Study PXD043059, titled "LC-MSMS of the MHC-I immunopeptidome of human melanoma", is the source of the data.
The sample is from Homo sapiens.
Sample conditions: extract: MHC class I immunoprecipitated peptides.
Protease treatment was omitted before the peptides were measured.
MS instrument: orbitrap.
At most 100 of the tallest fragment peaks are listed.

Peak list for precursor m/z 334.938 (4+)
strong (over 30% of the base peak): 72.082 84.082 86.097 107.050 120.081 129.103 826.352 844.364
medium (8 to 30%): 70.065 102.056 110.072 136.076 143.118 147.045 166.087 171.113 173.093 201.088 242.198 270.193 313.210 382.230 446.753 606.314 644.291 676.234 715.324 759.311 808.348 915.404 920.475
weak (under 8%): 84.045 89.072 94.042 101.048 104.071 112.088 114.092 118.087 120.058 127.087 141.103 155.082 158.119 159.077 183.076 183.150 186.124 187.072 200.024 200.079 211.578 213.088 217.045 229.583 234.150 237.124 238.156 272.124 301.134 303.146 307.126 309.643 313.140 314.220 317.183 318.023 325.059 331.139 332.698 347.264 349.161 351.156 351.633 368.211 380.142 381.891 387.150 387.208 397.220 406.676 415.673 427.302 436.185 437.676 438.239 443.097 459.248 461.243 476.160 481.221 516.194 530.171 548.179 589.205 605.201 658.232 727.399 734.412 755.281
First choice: RLFGEKFRHF
Confidence in the match: confident, 99%
Chemical formula: C64H93N19O13
Monoisotopic mass: 1335.7200 Da
Explained intensity: 31%
Bonds covered: 7 of 9
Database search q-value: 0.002
Neutral mass: 1335.723 Da
Stretches of unproven order: R1-L2, G4-E5
Annotated peaks: Imm-F 120.081 | Imm-L/I 86.097 | Imm-K-NH3 84.082 | b2 270.193 | a2 242.198 | Imm-E 102.056 | y1 166.087 | y7 920.475 | Imm-H 110.072 | y4 606.314 | Imm-E-H2O 84.045 | Imm-R-NH3 112.088 | b2-NH3 2+ 127.087 | y5 734.412 | y3 459.248 | y2 303.146